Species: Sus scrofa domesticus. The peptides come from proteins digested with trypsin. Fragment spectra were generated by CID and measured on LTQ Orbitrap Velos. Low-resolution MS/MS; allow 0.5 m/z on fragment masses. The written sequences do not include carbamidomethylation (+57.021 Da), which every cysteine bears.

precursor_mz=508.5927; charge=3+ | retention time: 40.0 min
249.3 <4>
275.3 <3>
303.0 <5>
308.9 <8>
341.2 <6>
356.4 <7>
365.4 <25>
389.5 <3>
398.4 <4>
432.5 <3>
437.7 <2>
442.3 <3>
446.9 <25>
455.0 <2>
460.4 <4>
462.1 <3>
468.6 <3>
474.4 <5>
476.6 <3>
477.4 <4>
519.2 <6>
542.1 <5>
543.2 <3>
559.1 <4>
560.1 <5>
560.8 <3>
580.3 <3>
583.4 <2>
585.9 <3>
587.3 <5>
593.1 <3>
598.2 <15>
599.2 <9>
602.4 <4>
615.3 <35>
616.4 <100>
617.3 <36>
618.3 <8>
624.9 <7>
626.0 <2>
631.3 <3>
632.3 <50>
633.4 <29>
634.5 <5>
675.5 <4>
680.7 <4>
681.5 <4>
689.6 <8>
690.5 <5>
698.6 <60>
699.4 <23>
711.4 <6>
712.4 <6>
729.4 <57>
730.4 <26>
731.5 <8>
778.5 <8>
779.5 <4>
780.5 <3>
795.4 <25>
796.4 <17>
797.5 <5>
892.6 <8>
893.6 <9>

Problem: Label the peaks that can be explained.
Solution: y3 at 341.2, y6++ at 365.4, b6++ at 398.4, y7++ at 446.9, b4 at 519.2, y5-H2O at 598.2, y5 at 616.4, y5 iso1 at 617.3, y10++ at 624.9, b5 at 632.3, b11++ or y11-H2O++ at 689.6, y11++ at 698.6, y6 at 729.4, y6 iso1 at 730.4, b6 at 795.4, b6 iso1 at 796.4, y7 at 892.6

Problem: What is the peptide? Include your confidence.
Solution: KFENIYIGW(diox)GHK
Posterior probability: 0.90
Next best: nothing close

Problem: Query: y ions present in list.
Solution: y3, y5, y6, y7, y10 and y11.

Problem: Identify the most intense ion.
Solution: The identity of the m/z 616.4 peak is y5: the last 5 residues (GWGHK), charge 1+.

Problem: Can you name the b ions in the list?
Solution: b4, b5 and b6.

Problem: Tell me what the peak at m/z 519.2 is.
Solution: Assignment for m/z 519.2: b4, i.e. the first 4 residues (KFEN), charge 1+.